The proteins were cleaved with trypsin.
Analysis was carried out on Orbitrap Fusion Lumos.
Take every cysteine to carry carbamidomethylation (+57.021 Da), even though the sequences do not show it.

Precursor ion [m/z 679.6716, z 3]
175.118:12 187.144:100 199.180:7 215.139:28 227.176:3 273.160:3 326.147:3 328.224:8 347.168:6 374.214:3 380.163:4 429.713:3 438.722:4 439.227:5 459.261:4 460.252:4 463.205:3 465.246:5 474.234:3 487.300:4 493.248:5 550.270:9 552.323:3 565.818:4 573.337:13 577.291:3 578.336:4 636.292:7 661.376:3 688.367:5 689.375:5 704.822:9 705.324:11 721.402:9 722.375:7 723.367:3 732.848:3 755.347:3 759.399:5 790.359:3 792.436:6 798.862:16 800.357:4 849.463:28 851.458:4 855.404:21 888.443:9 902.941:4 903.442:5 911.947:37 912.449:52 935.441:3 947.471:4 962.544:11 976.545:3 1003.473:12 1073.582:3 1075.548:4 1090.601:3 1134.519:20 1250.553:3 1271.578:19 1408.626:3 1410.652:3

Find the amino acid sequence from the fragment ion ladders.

The precursor is at m/z 679.6716, its charge is 3+, and its neutral mass is 2035.993 Da.

Beginning at water plus a proton (19.018), read the y ions from the C-terminus:
y1 175.118: +156.100 = R
y3 347.168: +172.050 = a gap that fits D + G (order open)
y4 460.252: +113.084 = L/I
y5 573.337: +113.085 = L/I
y6 688.367: +115.030 = D
y7 759.399: +71.032 = A
y8 888.443: +129.044 = E
y9 1003.473: +115.030 = D
y10 1134.519: +131.046 = M
y11 1271.578: +137.059 = H
y12 1408.626: +137.048 = H
Difference between MH+ and the last y ion: 628.37 = residues not identified by this step

b ions in order from the N-terminus, measured from a proton (1.007):
b2 215.139: +214.132 = a gap that fits L/I + T (order open)
b3 328.224: +113.085 = L/I

Joining the ladders at b 328.224 and y 1408.626: 301.16 = residues not identified by this step

These singly charged ions give only part of the sequence: (214.132 Da)L(301.16 Da)HHMDEADLL(172.050 Da)R. Leu and Ile weigh the same, so both are written L.

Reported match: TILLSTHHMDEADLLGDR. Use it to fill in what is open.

Gap 214.132 -> TI (214.132)
Gap 301.16 -> LST (301.164)
Gap 172.050 -> GD (172.048)
Whole peptide: calculated 2036.000 Da, measured 2035.993.

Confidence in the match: 99%
Ion assignments:
- 175.118: y1
- 187.144: a2
- 199.180: internal IL-CO
- 215.139: b2
- 227.176: internal IL
- 326.147: internal STH
- 328.224: b3
- 347.168: y3
- 460.252: y4
- 463.205: internal STHH
- 573.337: y5
- 636.292: y11 2+
- 688.367: y6
- 704.822: y12 2+
- 705.324: y12 2+ isotope
- 732.848: b13 2+
- 755.347: y13 2+
- 759.399: y7
- 790.359: y14-NH3 2+
- 798.862: y14 2+
- 855.404: y15 2+
- 888.443: y8
- 902.941: y16-H2O 2+
- 903.442: y16-NH3 2+
- 911.947: y16 2+
- 912.449: y16 2+ isotope
- 1003.473: y9
- 1134.519: y10
- 1271.578: y11
- 1408.626: y12
Further peaks fit a co-eluting peptide: QHLGATGGPGAQLGASFLQAR, charge 3, m/z 679.69; its peaks: y3 374.214, y4 487.300, y6 721.402, y7 792.436, y8 849.463, b11 947.471, y9 962.544, y10 1090.601